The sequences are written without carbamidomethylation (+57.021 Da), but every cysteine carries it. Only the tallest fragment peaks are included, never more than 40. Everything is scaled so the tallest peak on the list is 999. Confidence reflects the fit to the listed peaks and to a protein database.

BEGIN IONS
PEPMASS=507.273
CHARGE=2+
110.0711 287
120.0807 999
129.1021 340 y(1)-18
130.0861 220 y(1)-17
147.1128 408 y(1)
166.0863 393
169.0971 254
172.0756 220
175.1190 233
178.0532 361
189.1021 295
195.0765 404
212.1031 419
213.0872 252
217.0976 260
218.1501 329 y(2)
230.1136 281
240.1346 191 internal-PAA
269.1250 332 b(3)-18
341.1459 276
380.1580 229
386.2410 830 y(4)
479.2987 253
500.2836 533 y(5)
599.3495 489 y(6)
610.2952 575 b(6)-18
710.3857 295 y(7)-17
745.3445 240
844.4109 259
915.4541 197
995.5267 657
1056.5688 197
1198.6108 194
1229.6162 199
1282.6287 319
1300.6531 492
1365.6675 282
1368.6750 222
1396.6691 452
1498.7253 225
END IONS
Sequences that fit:
- QGTQVNPAAK (moderate, 80%)
- QTGQVNPAAK (very weak, 15%)
The order of two neighbouring residues is in doubt.

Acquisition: The sample was obtained from Mus musculus. Sample details: strain: EGFP-SSC cell line; material: spermatogonial stem cell lysate; time: 48 h differentiation co-culture; extract: biotin-streptavidin peptide pull-down, on-bead digest. For digestion, trypsin was used. The mass spectrometer was Orbitrap Fusion Lumos. These are deconvoluted peaks, so an ion of higher charge, the precursor included, can appear at its 1+ m/z.